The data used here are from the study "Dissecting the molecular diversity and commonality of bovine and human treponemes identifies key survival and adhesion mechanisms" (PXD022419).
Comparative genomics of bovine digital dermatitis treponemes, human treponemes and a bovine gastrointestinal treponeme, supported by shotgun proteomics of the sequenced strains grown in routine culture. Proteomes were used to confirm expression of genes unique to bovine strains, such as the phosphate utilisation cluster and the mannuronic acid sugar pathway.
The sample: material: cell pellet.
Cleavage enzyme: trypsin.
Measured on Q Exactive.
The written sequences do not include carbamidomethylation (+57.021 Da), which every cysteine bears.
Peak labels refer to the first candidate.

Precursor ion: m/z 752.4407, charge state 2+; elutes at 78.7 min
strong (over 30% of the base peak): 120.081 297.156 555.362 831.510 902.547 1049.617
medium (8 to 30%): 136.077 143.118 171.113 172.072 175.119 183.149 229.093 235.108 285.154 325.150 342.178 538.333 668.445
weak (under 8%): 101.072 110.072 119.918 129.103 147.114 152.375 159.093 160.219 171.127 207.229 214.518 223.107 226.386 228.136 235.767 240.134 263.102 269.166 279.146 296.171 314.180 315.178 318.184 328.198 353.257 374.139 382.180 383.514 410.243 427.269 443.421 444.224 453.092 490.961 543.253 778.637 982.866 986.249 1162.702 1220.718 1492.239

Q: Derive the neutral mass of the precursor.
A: 1502.867 Da, calculated as (m/z − 1.00728) × 2.

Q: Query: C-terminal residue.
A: Arginine, i.e. R.

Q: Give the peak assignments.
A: {"y1": 175.12, "y5": 555.36, "y6": 668.45, "y7": 831.51, "y8": 902.55, "y9": 1049.62, "y10": 1162.70, "b2": 171.11, "b3": 285.15, "b4": 342.18, "y3-NH3": 328.20, "y5-NH3": 538.33, "b4-NH3": 325.15, "a2": 143.12, "a4": 314.18, "int(GN)": 172.07, "int(GNG)": 229.09, "int(AY)": 235.11, "int(GLF)": 318.18, "int(FAY)": 382.18, "Imm-F": 120.08, "Imm-Y": 136.08}

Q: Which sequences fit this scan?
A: IGNGLFAYLPLGLR
Conf.: confident, 99%